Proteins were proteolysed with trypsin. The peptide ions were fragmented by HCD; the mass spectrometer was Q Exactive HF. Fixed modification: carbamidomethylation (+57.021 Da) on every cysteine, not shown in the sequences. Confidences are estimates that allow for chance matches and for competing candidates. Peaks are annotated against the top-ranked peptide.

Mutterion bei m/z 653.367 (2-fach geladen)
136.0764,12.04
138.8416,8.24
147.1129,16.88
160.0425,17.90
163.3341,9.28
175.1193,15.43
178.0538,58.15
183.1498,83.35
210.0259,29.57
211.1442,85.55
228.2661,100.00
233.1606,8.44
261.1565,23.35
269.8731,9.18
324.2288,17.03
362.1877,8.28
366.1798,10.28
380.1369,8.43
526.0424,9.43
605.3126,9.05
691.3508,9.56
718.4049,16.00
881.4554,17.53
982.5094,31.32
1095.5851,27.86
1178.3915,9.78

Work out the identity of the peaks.
y1 at 147.1129, y2 at 261.1565, y5 at 605.3126, y7 at 881.4554, y8 at 982.5094, y9 at 1095.5851, b2 at 211.1442, b3 at 324.2288, a2 at 183.1498, imm(Y) at 136.0764

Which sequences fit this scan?
1. PLITYLMNVNK: 0.99

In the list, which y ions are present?
y1, y2, y5, y7, y8 and y9.

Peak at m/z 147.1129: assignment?
The ion observed at m/z 147.1129 is y1. It represents the last residue (K), charge 1+.

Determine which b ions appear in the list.
b2 and b3.

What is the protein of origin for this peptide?
Uncharacterized protein LOC112466921 (LOC112466921, A0A6J1R7N3, Temnothorax curvispinosus), residues 474 to 484; number of other genes with the same peptide: 1.